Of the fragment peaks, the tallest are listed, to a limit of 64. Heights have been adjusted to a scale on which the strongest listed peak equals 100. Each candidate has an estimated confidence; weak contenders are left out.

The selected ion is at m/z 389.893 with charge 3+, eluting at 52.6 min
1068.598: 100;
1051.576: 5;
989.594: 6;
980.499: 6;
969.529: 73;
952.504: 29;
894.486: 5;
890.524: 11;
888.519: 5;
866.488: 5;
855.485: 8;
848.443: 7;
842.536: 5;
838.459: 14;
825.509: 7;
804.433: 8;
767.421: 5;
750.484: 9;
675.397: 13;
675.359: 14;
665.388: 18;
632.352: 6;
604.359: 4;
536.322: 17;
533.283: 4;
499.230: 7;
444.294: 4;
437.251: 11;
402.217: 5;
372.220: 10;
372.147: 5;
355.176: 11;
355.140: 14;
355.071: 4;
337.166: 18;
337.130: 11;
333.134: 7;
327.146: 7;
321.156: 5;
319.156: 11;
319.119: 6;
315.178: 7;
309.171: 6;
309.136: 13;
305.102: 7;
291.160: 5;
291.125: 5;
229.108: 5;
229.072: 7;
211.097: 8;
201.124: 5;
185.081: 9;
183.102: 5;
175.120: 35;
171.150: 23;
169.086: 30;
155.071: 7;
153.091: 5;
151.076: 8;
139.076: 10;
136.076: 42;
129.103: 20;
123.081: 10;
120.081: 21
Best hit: VVNYRVVYR
Probability: 0.99
PTMs: none; Monoisotopic mass: 1166.6560 Da; Share of listed intensity explained: 48%; Backbone bonds with an ion: 6 of 8; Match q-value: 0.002; From protein: Collagen alpha-1(XII) chain (COL12A1, Q99715); Protein's organism: Homo sapiens; Residues the ladder does not order: Y4-R5, V7-Y8
Peak annotations: 136.076: immonium Y, 171.150: a2, 175.120: y1, 321.156: y2-NH3, 437.251: y3, 533.283: internal-VNYR, 536.322: y4, 604.359: a5, 632.352: b5, 675.397: y5-NH3, 838.459: y6-NH3, 855.485: y6, 952.504: y7-NH3, 969.529: y7, 1051.576: y8-NH3, 1068.598: y8

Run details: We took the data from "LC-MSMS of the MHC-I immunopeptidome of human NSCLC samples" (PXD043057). Taxonomy: Homo sapiens. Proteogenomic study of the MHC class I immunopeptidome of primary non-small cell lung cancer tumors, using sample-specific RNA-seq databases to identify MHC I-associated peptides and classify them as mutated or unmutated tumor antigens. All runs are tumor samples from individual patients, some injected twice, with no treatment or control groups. Sample details: material: lung tumor tissue; clinical group: non-small cell lung carcinoma; extract: MHC class I immunoprecipitation (W6/32), eluted peptides. Measurement was carried out with no protease digestion. Source instrument: orbitrap.